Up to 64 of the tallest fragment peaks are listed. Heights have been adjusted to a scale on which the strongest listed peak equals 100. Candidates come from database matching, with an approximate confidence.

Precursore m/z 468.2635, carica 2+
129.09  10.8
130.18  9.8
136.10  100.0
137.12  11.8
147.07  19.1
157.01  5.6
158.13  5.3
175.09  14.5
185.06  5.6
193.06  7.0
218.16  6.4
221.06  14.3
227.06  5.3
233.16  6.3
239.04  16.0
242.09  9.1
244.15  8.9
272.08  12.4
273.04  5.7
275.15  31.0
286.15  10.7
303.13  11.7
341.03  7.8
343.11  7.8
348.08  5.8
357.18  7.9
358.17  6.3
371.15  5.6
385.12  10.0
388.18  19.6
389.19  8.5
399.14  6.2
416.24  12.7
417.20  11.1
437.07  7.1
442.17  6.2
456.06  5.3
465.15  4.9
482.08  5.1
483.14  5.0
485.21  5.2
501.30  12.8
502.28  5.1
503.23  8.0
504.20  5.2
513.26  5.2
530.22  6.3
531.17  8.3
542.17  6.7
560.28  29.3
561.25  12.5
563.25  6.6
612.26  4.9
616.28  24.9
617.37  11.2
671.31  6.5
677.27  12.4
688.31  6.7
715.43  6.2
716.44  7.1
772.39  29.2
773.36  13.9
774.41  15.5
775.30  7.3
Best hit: YGVDLIGAK
How sure: 99%
Modifications: none
Elemental formula: C43H70N10O13
Share of listed intensity explained: 31%
Bond coverage: 8 of 8
Measured neutral mass: 934.512 Da
Stretches of unproven order: none
Assigned peaks:
129.09  10.8 (y1-H2O)
130.18  9.8 (n/a)
136.10  100.0 (n/a)
137.12  11.8 (n/a)
147.07  19.1 (y1)
157.01  5.6 (n/a)
158.13  5.3 (n/a)
175.09  14.5 (n/a)
185.06  5.6 (n/a)
193.06  7.0 (a2)
218.16  6.4 (y2)
221.06  14.3 (b2)
227.06  5.3 (n/a)
233.16  6.3 (n/a)
239.04  16.0 (n/a)
242.09  9.1 (n/a)
244.15  8.9 (n/a)
272.08  12.4 (n/a)
273.04  5.7 (n/a)
275.15  31.0 (y3)
286.15  10.7 (n/a)
303.13  11.7 (n/a)
341.03  7.8 (n/a)
343.11  7.8 (n/a)
348.08  5.8 (n/a)
357.18  7.9 (n/a)
358.17  6.3 (n/a)
371.15  5.6 (y4-NH3)
385.12  10.0 (n/a)
388.18  19.6 (y4)
389.19  8.5 (n/a)
399.14  6.2 (n/a)
416.24  12.7 (n/a)
417.20  11.1 (n/a)
437.07  7.1 (n/a)
442.17  6.2 (n/a)
456.06  5.3 (n/a)
465.15  4.9 (n/a)
482.08  5.1 (n/a)
483.14  5.0 (n/a)
485.21  5.2 (n/a)
501.30  12.8 (y5)
502.28  5.1 (y5 13C)
503.23  8.0 (n/a)
504.20  5.2 (n/a)
513.26  5.2 (n/a)
530.22  6.3 (b5-H2O)
531.17  8.3 (n/a)
542.17  6.7 (n/a)
560.28  29.3 (n/a)
561.25  12.5 (n/a)
563.25  6.6 (n/a)
612.26  4.9 (n/a)
616.28  24.9 (y6)
617.37  11.2 (y6 13C)
671.31  6.5 (n/a)
677.27  12.4 (n/a)
688.31  6.7 (n/a)
715.43  6.2 (y7)
716.44  7.1 (n/a)
772.39  29.2 (y8)
773.36  13.9 (y8 13C)
774.41  15.5 (n/a)
775.30  7.3 (n/a)

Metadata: Sampled organism(s): Trichodesmium erythraeum IMS101. Sample conditions: strain: IMS101. The proteins had been digested by trypsin. The spectra were recorded on Orbitrap Fusion. MS2 resolution: low (0.5 m/z tolerance).